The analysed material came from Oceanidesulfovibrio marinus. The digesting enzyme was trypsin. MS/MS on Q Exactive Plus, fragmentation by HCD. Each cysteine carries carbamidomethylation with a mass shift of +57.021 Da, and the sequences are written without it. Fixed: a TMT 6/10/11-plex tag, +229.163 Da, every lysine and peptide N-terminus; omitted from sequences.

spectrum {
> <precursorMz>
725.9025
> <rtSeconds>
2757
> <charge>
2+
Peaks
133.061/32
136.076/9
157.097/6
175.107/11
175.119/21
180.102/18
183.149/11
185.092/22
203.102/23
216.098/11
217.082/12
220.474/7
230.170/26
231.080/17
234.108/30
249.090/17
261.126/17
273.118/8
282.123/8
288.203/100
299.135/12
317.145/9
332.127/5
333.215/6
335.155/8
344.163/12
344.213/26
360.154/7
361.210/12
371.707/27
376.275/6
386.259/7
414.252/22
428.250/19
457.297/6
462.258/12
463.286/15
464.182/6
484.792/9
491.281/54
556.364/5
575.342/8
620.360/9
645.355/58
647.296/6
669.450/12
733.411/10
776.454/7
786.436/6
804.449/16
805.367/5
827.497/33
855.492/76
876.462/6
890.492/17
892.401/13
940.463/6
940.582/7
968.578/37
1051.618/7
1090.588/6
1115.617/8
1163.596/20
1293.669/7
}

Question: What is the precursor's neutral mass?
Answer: The calculation (m/z − 1.00728) × 2 returns 1449.790 Da.

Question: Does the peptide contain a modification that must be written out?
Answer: No reportable modification.

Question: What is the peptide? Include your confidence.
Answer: MTIASAPFDLR
Probability correct: 99%
Not ruled out: none

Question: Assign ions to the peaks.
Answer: 175.119 y1, 288.203 y2, 876.462 y8, 1090.588 y10, 361.210 b1, 462.258 b2, 575.342 b3, 733.411 b5, 804.449 b6, 1163.596 b9, 786.436 b6-H2O, 333.215 a1, 360.154 int PFD, 230.170 cleaved tag
Apparently also in the isolation window: NIYVGNLPWSASEDEVR, charge 3, m/z 726.71; its peaks: 457.297 b2, 620.360 b3, 647.296 y5, 776.454 b5, 805.367 y7, 890.492 b6, 892.401 y8